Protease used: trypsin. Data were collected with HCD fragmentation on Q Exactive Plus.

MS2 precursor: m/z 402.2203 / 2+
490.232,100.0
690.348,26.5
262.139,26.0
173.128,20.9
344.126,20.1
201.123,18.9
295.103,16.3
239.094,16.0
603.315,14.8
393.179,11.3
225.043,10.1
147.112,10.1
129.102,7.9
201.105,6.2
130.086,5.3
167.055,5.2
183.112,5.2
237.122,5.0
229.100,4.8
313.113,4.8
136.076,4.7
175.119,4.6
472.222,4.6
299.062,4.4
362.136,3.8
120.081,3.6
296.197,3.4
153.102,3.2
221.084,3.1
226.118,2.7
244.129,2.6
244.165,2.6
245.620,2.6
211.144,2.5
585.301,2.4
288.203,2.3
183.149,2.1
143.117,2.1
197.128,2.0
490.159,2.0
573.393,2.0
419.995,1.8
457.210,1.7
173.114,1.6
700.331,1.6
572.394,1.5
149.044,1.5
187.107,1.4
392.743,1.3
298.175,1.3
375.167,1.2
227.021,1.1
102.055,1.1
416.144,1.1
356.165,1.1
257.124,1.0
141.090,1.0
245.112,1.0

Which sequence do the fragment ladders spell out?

The precursor at m/z 402.2203, charge 2+, has a neutral mass of 802.426 Da.

Start at 19.018 (water plus a proton) and follow the y series from the C-terminus:
y1 147.112: +128.094 = K
y2 262.139: +115.027 = D
y3 393.179: +131.040 = M
y4 490.232: +97.053 = P
y5 603.315: +113.083 = L/I
y6 690.348: +87.033 = S
Whole peptide (MH+) minus the last y ion: 113.09 = L/I

The peptide that matches is ISIPMDK, with a calculated mass of 802.426 Da. Note that the steps do not separate L from I.

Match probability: 99%
Annotation:
y1-H2O	129.102
y1-NH3	130.086
y1	147.112
a2	173.128
b2-H2O	183.112
internal-IP-CO	183.149
internal-PM-CO	201.105
b2	201.123
internal-IP	211.144
internal-PM	229.100
y2-H2O	244.129
y2-NH3	245.112
y4 2+	245.620
y2	262.139
b3-H2O	296.197
internal-SIP	298.175
internal-PMD	344.126
y3-H2O	375.167
y3	393.179
internal-IPMD	457.210
y4-H2O	472.222
y4	490.232
y5-H2O	585.301
y5	603.315
y6	690.348